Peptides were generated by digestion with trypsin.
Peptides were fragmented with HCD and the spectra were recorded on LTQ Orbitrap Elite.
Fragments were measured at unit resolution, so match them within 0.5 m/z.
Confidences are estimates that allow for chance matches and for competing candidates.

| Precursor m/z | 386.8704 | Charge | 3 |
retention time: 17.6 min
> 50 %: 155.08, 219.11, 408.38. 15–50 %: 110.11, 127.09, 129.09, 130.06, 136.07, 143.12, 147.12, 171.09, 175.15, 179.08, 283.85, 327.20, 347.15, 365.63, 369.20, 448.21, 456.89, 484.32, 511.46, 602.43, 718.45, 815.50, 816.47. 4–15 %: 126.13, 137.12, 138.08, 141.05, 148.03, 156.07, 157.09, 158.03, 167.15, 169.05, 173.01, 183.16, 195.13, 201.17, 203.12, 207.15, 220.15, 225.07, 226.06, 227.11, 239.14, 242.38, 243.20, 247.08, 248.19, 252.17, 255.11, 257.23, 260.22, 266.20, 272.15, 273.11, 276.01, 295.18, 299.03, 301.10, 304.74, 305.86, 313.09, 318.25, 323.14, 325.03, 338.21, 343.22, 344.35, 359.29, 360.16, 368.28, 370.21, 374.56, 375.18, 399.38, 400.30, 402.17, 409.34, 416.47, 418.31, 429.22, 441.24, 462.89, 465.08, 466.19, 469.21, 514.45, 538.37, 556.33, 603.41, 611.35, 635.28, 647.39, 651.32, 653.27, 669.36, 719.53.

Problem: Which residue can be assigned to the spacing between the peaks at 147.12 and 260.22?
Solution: Gap 113.10: leucine or isoleucine (L/I), residue mass 113.08.

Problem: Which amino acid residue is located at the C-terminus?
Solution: Lysine, i.e. K.

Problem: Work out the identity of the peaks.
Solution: immonium H (110.11) | y1-H2O (129.09) | immonium Y (136.07) | y1 (147.12) | a2 (219.11) | b2 (247.08) | y2 (260.22) | b6^2 or y9^3 (338.21) | y3 (347.15) | y7^2 (408.38) | b4 (441.24) | y8^2 (456.89) | y4 (484.32) | y5 (647.39) | y6 (718.45) | y6 isotope (719.53) | y7 (815.50) | y7 isotope (816.47)

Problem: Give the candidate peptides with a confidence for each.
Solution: M[Oxidation]VPPAYHSIK
Confidence: very strong, 99%

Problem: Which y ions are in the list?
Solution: y1, y2, y3, y4, y5, y6, y7 and y8.